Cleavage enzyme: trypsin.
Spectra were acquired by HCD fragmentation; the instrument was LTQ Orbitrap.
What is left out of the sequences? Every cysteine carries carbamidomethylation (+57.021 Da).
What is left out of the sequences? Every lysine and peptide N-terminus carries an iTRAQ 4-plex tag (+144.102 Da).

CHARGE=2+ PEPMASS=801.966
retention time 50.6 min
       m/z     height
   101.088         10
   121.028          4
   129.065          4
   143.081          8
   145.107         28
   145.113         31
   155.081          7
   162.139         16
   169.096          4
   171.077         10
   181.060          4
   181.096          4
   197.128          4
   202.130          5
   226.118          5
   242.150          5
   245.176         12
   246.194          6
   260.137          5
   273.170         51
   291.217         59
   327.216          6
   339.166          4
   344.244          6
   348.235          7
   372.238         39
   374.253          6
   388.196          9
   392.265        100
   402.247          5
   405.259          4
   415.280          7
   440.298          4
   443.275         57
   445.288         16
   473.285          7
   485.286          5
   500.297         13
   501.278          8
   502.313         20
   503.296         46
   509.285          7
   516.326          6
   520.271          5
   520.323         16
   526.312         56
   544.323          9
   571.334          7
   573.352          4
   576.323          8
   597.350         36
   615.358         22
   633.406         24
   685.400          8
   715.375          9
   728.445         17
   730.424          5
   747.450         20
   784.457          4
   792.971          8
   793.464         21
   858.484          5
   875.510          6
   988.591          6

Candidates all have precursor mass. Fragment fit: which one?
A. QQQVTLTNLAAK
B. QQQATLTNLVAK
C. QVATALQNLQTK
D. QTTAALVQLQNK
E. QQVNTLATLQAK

QVATALQNLQTK, listed as C. Matched b and y ions stand at 2 for A, 3 for B, 13 for C, 5 for D and 4 for E.

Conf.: strong, 90%
Labelled peaks:
mz,ion
242.15,internal LQ
245.18,a1
273.17,b1
291.22,y1
344.24,a2
372.24,b2
374.25,y2-H2O
392.27,y2
415.28,a3
443.28,b3
502.31,y3-H2O
503.30,y3-NH3
516.33,a4
520.32,y3
526.31,b4-H2O
544.32,b4
597.35,b5-H2O
615.36,b5
633.41,y4
728.45,b6
730.42,y5-NH3
747.45,y5
792.97,precursor-H2O++
793.46,precursor-NH3++
858.48,y6-NH3
875.51,y6
988.59,y7